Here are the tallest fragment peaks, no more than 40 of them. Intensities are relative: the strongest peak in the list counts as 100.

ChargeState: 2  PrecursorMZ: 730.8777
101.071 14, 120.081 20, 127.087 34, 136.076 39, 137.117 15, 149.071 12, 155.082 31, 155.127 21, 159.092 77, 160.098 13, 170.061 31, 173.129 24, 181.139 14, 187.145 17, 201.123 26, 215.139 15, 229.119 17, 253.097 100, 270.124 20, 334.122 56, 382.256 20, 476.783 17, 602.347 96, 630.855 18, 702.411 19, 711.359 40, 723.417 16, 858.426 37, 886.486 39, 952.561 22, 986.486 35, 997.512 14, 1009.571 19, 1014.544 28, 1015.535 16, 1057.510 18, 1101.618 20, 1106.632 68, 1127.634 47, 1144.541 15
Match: WM(ox)IQYNNLNLK(+8) (near certain, 99%)
Precursor mass error: +2.4 ppm; Protein match: C-1-tetrahydrofolate synthase, cytoplasmic (MTHFD1, P11586); Location: 303-313; Species: Homo sapiens; Neutral mass: 1459.741 Da
Labelled peaks: {"imm(Q)": 101.071, "imm(Y)": 136.076, "y1-H2O": 137.117, "y1": 155.127, "imm(W)": 159.092, "b2-CH4SO": 270.124, "b2": 334.122, "y3": 382.256, "y6": 723.417, "y7": 886.486, "y8-NH3": 997.512, "y8": 1014.544, "y9": 1127.634}

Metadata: The biological material was derived from Homo sapiens. Recorded for this sample: strain: SNU-1; material: cells; health: stomach cancer; fraction: fraction 7. The digesting enzyme was trypsin. Data were collected with HCD fragmentation on Q Exactive.